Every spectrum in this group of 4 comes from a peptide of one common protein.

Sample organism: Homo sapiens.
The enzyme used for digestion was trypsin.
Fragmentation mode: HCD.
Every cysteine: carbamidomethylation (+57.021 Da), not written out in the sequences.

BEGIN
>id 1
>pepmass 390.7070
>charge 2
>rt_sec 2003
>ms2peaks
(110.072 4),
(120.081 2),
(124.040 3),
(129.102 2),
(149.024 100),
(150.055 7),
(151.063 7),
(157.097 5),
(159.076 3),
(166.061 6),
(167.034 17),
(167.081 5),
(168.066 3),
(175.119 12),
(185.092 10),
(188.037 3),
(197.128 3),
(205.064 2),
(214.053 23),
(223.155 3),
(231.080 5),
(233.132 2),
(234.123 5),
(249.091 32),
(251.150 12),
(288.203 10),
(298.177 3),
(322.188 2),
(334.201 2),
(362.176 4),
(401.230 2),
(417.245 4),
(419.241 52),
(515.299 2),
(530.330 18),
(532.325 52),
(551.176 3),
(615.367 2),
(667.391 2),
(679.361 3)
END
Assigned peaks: 419.241 y3 | 532.325 y4 | 249.091 b2 | 175.119 y1 | 185.092 b2-64 | 231.080 b2-18 | 362.176 b3 | 679.361 y5 | 298.177 b3-64 | 515.299 y4-17 | 120.081 immonium F | 401.230 y3-18 | 322.188 y2
Call: TM[+15.9949]IPFR
Chance of being right: 99%
Next best: -

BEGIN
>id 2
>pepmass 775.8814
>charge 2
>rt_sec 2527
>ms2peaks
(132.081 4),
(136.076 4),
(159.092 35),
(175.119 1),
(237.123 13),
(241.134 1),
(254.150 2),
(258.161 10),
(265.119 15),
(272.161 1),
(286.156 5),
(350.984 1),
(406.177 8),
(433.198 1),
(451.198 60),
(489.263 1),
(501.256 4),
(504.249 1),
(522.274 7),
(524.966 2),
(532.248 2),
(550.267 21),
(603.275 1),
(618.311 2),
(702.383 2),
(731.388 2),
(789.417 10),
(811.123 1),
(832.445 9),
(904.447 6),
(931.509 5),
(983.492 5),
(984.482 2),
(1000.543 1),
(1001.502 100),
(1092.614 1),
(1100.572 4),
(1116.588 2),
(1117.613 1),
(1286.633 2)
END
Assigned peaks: 1001.502 y10 | 451.198 b3 | 159.092 immonium W | 550.267 b4 | 265.119 b2 | 237.123 a2 | 789.417 y8 | 258.161 int(WV-28) | 522.274 a4 | 904.447 y9 | 286.156 int(WV) | 983.492 y10-18 | 501.256 y10^2 | 136.076 immonium Y | 1100.572 y11 | 984.482 y10-17 | 702.383 y7 | 175.119 y1
Call: TYWVPN[+0.9840]SSGGLVNR
Chance of being right: 99%
Next best: -

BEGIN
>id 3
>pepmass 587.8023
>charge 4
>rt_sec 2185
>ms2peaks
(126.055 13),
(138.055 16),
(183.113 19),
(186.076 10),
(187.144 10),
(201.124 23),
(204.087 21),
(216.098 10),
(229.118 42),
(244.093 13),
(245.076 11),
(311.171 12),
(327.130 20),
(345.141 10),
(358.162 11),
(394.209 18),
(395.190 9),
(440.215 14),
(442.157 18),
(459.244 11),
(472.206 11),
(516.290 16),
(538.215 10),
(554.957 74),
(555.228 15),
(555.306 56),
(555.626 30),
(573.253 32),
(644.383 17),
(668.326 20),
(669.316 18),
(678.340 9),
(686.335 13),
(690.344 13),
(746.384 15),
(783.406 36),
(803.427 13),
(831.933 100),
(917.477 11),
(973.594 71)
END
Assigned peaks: 831.933 y15^2 | 554.957 y15^3 | 229.118 b2 | 783.406 y14^2 | 573.253 b5 | 201.124 a2 | 327.130 int(ENT-18) | 668.326 b6-18 | 669.316 b6-17 | 644.383 y5 | 516.290 y4 | 244.093 int(EN) | 686.335 b6 | 917.477 y8 | 459.244 y8^2 | 358.162 b3 | 472.206 b4 | 245.076 int(DE) | 345.141 int(ENT) | 216.098 int(NT) | 678.340 y12^2
Call: LDENTIPPLSVHDASDKNVQR
Chance of being right: 99%
Next best: -

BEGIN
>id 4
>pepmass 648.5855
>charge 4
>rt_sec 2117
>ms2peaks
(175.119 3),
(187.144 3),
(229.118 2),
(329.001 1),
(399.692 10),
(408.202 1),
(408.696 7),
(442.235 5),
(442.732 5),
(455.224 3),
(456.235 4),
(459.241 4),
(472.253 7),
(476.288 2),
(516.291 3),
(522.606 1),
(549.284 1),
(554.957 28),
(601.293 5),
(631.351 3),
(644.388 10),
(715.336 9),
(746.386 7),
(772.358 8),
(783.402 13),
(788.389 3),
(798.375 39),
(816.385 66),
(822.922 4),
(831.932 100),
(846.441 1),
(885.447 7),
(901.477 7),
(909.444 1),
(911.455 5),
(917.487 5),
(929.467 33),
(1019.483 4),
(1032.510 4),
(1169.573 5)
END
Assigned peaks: 831.932 y15^2 | 816.385 b7 | 798.375 b7-18 | 929.467 b8 | 554.957 y15^3 | 783.402 y14^2 | 644.388 y5 | 399.692 b7-18^2 | 715.336 b6 | 408.696 b7^2 | 472.253 b4 | 901.477 a8 | 1169.573 y10 | 917.487 y8 | 601.293 b5 | 911.455 b8-18 | 822.922 y15-18^2 | 459.241 y8^2 | 456.235 b8-18^2 | 1032.510 y9 | 788.389 a7 | 516.291 y4 | 175.119 y1 | 455.224 b4-17 | 229.118 int(LD) | 846.441 y7 | 522.606 y14^3
Call: SRLDENTIPPLSVHDASDKNVQR
Chance of being right: 99%
Next best: -

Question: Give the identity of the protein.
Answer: ATP-binding cassette sub-family C member 11 (ABCC11, Q96J66).

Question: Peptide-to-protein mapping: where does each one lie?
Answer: TYWVPNSSGGLVNR (6-19), TMIPFR (70-75), SRLDENTIPPLSVHDASDKNVQR (110-132), LDENTIPPLSVHDASDKNVQR (112-132).

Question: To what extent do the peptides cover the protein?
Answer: The covered part amounts to 43 of 1382 residues (3%).